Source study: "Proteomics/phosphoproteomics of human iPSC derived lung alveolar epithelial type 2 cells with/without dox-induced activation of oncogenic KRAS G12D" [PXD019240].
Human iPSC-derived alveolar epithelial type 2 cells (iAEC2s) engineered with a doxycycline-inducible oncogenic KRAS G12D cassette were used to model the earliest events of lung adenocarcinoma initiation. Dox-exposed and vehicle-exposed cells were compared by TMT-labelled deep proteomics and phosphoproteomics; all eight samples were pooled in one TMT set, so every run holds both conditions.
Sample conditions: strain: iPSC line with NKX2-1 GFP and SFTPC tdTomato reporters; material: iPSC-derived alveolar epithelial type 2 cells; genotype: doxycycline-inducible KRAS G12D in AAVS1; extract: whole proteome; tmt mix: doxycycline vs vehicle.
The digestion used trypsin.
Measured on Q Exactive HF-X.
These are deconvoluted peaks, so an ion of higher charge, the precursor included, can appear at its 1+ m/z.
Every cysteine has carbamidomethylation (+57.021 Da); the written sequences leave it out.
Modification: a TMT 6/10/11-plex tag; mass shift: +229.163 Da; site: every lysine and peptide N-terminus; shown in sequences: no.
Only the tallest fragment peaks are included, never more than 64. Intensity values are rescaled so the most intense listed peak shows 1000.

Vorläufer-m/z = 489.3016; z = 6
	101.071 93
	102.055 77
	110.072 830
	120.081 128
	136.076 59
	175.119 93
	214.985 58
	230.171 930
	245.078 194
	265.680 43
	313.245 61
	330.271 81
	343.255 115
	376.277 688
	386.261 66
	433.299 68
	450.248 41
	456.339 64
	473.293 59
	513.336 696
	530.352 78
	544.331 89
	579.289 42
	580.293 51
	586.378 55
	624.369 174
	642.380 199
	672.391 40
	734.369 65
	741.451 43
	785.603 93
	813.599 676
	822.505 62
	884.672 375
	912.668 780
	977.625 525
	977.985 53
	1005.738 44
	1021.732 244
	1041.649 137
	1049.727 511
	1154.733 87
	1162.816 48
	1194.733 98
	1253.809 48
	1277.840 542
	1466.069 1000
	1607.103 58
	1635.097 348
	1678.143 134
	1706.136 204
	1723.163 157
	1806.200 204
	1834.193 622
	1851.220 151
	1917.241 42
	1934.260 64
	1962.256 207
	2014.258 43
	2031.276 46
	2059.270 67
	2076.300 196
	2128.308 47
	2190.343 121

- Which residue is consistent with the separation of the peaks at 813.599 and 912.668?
  The gap comes to 99.069. The residue that fits is valine (V), residue mass 99.068.

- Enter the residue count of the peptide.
  A total of 17 residues.

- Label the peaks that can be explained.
  376.277 (y1); 513.336 (y2); 642.380 (y3); 741.451 (y4); 343.255 (b1); 456.339 (b2); 813.599 (b3); 912.668 (b4); 1049.727 (b5); 1162.816 (b6); 1277.840 (b7); 1635.097 (b8); 1706.136 (b9); 1834.193 (b10); 1962.256 (b11); 2076.300 (b12); 2190.343 (b13); 624.369 (y3-H2O); 2059.270 (b12-NH3); 785.603 (a3); 884.672 (a4); 1021.732 (a5); 1607.103 (a8); 1678.143 (a9); 1806.200 (a10); 1934.260 (a11); 473.293 (int DK); 544.331 (int DKA); 586.378 (int LDK); 672.391 (int DKAQ); 101.071 (imm(Q)); 102.055 (imm(E)); 110.072 (imm(H)); 230.171 (cleaved tag)

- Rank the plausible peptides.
  LIKVHLDKAQQNNVEHK [firm, 99%]

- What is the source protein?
  Small ribosomal subunit protein eS7 (RPS7, P62081), residues 153 to 169.

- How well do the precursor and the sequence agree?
  +0.8 ppm, based on a calculated m/z of 489.3012.